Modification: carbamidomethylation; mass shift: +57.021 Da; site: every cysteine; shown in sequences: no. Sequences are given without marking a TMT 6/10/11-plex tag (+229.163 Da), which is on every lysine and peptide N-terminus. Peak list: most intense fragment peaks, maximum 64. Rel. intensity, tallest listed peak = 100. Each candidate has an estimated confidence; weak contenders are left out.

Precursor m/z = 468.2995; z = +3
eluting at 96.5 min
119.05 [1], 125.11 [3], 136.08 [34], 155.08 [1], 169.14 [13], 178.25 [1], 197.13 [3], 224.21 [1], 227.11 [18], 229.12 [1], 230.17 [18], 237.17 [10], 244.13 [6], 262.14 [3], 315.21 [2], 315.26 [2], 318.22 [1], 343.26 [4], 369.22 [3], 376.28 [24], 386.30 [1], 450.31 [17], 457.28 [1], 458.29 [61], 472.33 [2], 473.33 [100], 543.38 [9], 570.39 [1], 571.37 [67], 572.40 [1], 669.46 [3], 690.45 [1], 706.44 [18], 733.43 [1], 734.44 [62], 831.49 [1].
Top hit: LDLYPVPK
Confidence: 0.99
Modifications: only the fixed ones
Mass error: +9.2 ppm
Intensity explained: 87%
Backbone bonds with an ion: 7 of 7
Measured neutral mass: 1401.877 Da
Peak assignments:
y2 473.33
b3 571.37
b4 734.44
b2 458.29
Y immonium 136.08
y1 376.28
a4 706.44
whole tag 230.17
int. PV-CO 169.14
y2²⁺ 237.17
a3 543.38
b1 343.26
int. PV 197.13
y4 669.46
a1 315.26
int. DL 229.12
y3 572.40
b5 831.49

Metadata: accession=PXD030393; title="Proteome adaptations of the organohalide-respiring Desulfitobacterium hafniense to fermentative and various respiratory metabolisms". Source organism: Desulfitobacterium hafniense DCB-2. Sample conditions: strain: DCB-2; material: cells; extract: OFF-Gel peptide fraction; fraction: 07. The protease used was trypsin. For these measurements the instrument was Orbitrap Fusion Lumos and fragmentation was done by HCD.